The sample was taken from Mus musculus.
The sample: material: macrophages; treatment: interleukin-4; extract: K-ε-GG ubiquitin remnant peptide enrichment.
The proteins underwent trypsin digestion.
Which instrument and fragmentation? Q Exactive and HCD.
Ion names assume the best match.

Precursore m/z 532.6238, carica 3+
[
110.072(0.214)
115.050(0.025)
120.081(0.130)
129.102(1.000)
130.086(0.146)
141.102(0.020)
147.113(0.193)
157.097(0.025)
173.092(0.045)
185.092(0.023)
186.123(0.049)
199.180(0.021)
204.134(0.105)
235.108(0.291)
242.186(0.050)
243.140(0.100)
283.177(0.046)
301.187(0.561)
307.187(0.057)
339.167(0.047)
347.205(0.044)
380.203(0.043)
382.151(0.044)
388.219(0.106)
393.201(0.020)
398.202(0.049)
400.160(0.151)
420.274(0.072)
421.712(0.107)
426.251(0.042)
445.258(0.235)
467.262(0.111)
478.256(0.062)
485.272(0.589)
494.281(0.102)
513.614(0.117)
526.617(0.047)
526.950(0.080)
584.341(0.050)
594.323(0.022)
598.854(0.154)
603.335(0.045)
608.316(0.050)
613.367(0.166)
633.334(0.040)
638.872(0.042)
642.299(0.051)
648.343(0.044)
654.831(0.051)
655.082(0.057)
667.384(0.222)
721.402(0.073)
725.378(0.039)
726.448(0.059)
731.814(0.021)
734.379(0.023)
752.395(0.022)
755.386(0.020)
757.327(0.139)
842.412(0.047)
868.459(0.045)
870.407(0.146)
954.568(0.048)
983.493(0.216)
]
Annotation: 147.113 (y1 +K), 204.134 (y2 +G), 301.187 (y3 +P), 388.219 (y4 +S), 485.272 (y5 +P), 243.140 (y5 2+), 613.367 (y6 +K), 307.187 (y6 2+), 726.448 (y7 +L), 420.274 (y8 2+ +I), 954.568 (y9 +D), 598.854 (y10 2+ +K[GG]), 667.384 (y11 2+ +H), 445.258 (y11 3+), 494.281 (y12 3+ +F), 400.160 (b3 +DFH), 642.299 (b4 +K[GG]), 757.327 (b5 +D), 870.407 (b6 +I), 983.493 (b7 +L), 648.343 (b10 2+ +KPS), 725.378 (b12 2+ +PG), 129.102 (y1-H2O), 130.086 (y1-NH3), 186.123 (y2-H2O), 283.177 (y3-H2O), 467.262 (y5-H2O), 382.151 (b3-H2O), 235.108 (a2), 842.412 (a6), 526.617 (p-H2O 3+), 526.950 (p-NH3 3+), 157.097 (internal PS-CO), 185.092 (internal PS), 242.186 (internal LK), 339.167 (internal PSPG), 380.203 (internal HK[GG]), 584.341 (internal K[GG]DIL), 608.316 (internal HK[GG]DI), 110.072 (immonium H), 120.081 (immonium F)
Potential peptides:
1) DFHK[GG]DILKPSPGK, 0.99
Modified residues: a diglycine remnant of ubiquitin on K4
Elemental formula: C72H114N20O21
Monoisotopic mass: 1594.8467 Da
Precursor mass error: +1.8 ppm
Cleavages seen: 12 of 12
Protein: Sodium- and chloride-dependent taurine transporter (Slc6a6, O35316)